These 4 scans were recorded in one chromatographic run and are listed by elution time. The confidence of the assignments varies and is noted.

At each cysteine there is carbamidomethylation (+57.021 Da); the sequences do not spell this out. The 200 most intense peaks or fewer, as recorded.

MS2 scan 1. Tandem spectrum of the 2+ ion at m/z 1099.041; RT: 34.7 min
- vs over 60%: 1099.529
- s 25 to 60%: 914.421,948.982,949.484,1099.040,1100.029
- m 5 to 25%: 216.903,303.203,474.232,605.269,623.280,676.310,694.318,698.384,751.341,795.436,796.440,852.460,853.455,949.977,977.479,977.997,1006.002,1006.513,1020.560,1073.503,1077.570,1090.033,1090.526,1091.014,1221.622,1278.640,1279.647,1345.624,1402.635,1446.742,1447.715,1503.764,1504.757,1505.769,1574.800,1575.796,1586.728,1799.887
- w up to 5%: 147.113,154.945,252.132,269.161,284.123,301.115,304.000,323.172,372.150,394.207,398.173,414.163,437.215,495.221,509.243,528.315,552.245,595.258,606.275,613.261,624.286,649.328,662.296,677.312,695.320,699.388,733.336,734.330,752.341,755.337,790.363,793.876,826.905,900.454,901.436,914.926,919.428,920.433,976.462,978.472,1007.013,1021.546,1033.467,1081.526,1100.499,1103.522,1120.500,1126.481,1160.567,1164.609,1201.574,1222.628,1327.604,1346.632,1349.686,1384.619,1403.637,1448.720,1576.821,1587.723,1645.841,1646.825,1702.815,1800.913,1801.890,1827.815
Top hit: GEGGPPGAAGPAGGSGPAGPP[+15.9949]GPQGVK
Probability: 0.75
Also possible: -
Fragment annotation: [(1099.040, "parent++"), (948.982, "y23++"), (949.484, "y23++ isotope"), (1503.764, "y18"), (795.436, "y8"), (852.460, "y9"), (949.977, "y23++ 2nd isotope"), (694.318, "b9"), (1504.757, "y18 isotope"), (1574.800, "y19"), (1446.742, "y17"), (1575.796, "y19 isotope"), (623.280, "b8"), (751.341, "b10"), (1278.640, "y15"), (605.269, "b8-H2O"), (1020.560, "y11"), (1090.526, "parent-H2O++ isotope"), (1799.887, "y22"), (1090.033, "parent-H2O++"), (1006.513, "y25++ isotope"), (1077.570, "y12"), (1402.635, "b19"), (796.440, "y8 isotope"), (676.310, "b9-H2O"), (1006.002, "y25++"), (1345.624, "b18"), (698.384, "y7"), (1221.622, "y14"), (977.479, "y24++"), (303.203, "y3"), (1279.647, "y15 isotope"), (1505.769, "y18 2nd isotope"), (919.428, "b12"), (528.315, "y5"), (733.336, "b10-H2O"), (1007.013, "y25++ 2nd isotope"), (1164.609, "y13"), (1346.632, "b18 isotope"), (1403.637, "b19 isotope"), (1120.500, "b15"), (1222.628, "y14 isotope"), (1645.841, "y20"), (1384.619, "b19-H2O"), (752.341, "b10 isotope"), (677.312, "b9-H2O isotope"), (695.320, "b9 isotope"), (552.245, "b7"), (495.221, "b6"), (1033.467, "b14"), (323.172, "internal PPGA"), (976.462, "b13"), (920.433, "b12 isotope"), (624.286, "b8 isotope"), (606.275, "b8-H2O isotope"), (394.207, "internal PPGAA"), (398.173, "b5"), (1349.686, "y16"), (900.454, "y22++"), (1327.604, "b18-H2O"), (699.388, "y7 isotope"), (301.115, "b4"), (147.113, "y1")]

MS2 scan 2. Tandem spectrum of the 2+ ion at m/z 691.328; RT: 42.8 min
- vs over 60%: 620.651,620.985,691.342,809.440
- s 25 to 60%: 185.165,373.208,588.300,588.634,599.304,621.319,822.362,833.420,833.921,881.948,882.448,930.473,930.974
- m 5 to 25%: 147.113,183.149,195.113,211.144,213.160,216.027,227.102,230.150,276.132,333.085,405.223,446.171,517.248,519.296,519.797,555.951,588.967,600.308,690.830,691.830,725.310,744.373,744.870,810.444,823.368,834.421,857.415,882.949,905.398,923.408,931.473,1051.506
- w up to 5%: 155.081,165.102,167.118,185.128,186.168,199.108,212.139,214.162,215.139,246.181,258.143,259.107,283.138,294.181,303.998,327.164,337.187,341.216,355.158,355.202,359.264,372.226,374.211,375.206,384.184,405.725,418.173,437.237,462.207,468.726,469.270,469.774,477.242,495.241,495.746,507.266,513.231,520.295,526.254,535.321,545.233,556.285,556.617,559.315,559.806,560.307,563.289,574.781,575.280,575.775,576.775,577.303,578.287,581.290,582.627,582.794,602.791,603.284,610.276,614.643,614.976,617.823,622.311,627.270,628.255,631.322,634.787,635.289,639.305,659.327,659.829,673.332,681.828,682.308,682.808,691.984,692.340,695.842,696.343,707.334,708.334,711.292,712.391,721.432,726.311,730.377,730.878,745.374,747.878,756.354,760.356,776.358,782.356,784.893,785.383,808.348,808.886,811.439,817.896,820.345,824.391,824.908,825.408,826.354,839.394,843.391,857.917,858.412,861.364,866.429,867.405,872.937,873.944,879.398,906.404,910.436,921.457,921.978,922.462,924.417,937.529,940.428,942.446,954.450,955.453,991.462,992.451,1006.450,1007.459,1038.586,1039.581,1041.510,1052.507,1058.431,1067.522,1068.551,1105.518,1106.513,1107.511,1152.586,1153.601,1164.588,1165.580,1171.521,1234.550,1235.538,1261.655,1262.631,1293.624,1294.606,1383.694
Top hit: none found

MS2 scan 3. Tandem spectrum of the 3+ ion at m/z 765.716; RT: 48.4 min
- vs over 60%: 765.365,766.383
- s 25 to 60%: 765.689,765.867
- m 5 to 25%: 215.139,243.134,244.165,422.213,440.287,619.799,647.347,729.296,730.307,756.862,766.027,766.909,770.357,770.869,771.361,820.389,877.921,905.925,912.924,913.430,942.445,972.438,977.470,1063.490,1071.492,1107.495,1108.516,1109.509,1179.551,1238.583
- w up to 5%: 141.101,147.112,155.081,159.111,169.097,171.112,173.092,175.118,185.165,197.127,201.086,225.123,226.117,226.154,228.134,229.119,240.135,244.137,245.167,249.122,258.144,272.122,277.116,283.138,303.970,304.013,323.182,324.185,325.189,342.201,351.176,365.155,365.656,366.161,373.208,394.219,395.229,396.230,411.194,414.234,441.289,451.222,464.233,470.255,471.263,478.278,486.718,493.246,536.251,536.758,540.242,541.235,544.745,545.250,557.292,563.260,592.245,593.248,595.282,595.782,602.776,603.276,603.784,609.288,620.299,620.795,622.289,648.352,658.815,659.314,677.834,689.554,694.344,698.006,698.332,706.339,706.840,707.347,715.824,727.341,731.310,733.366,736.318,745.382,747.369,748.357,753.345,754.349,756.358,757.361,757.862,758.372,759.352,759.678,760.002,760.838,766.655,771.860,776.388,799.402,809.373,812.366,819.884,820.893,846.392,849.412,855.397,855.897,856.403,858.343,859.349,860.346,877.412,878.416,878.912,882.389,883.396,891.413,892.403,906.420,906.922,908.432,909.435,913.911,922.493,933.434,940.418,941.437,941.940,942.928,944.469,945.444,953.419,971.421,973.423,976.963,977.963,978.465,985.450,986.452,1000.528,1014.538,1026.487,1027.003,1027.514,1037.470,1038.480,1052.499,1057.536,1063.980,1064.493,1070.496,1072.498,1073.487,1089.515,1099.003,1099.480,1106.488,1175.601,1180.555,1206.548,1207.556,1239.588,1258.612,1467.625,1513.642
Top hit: ELVAATAVSGEDNDPNRDPVPK at M+1
Probability: 0.99
Also possible: -
Monoisotopic mass: 2293.1186 Da
Fragment annotation: [(244.165, "y2"), (215.139, "a2"), (977.470, "y19++ isotope"), (440.287, "y4"), (243.134, "b2"), (942.445, "y18++ 2nd isotope"), (820.389, "y15++ isotope"), (770.357, "y14++"), (905.925, "y17++"), (941.940, "y18++ isotope"), (147.112, "y1"), (977.963, "y19++ 2nd isotope"), (324.185, "b3-H2O"), (855.897, "y16++ isotope"), (906.420, "y17++ isotope"), (941.437, "y18++"), (820.893, "y15++ 2nd isotope"), (906.922, "y17++ 2nd isotope"), (342.201, "b3"), (855.397, "y16++"), (978.465, "y19++ 3rd isotope"), (226.154, "y2-H2O"), (698.332, "y12++"), (922.493, "y8"), (976.963, "y19++"), (856.403, "y16++ 2nd isotope"), (441.289, "y4 isotope"), (325.189, "b3-H2O isotope"), (1026.487, "y20++"), (846.392, "y16-H2O++"), (225.123, "b2-H2O"), (819.884, "y15++"), (245.167, "y2 isotope"), (395.229, "b4-H2O")]

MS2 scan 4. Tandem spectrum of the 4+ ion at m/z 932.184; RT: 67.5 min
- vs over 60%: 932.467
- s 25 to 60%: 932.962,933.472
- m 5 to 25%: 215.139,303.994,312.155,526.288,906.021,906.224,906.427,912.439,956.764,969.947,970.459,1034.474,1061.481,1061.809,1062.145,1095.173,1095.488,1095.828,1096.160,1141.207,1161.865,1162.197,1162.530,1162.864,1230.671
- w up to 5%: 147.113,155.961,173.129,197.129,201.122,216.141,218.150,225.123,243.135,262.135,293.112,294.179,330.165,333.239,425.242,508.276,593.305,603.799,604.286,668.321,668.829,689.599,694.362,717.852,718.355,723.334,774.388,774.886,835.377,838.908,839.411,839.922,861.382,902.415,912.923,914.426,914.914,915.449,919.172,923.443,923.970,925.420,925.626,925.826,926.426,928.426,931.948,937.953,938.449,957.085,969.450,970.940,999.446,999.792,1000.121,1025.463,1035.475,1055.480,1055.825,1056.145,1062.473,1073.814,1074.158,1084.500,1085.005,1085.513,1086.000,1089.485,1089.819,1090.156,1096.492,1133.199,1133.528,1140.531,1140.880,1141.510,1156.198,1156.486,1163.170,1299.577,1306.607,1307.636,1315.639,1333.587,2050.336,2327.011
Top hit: EISLTWQRNGEDQTQDM[+15.9949]ELVETRPSGDGNFQK at M+1
Probability: 0.45
Also possible: EISLTWQRN[+0.9840]GEDQTQDM[+15.9949]ELVETRPSGDGNFQK, probability 0.40
Deamidation and a 13C precursor both add about 1 Da.
Fragment annotation for the leading candidate: [(215.139, "a2"), (969.947, "y17++"), (312.155, "b3-H2O"), (526.288, "b5-H2O"), (912.439, "y16++"), (243.135, "b2"), (1084.500, "y19++"), (838.908, "y15++"), (425.242, "b4-H2O"), (1025.463, "y18-NH3++"), (147.113, "y1"), (668.829, "y12++ isotope"), (668.321, "y12++"), (718.355, "y13++ isotope"), (839.411, "y15++ isotope"), (1085.005, "y19++ isotope"), (717.852, "y13++"), (593.305, "y5"), (1089.485, "b18++"), (723.334, "y19+++"), (774.886, "y14++ isotope"), (216.141, "a2 isotope"), (774.388, "y14++"), (938.449, "y17-CH4SO++ isotope"), (603.799, "y11++"), (937.953, "y17-CH4SO++"), (1085.513, "y19++ 2nd isotope"), (330.165, "b3"), (225.123, "b2-H2O")]

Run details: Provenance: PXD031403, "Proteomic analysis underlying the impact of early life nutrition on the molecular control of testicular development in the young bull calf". The sample material stems from Bos taurus. Experimental condition: material: testes parenchyma. Peptides were generated by digestion with trypsin. The fragmentation method was HCD, and the measurements were made on Q Exactive.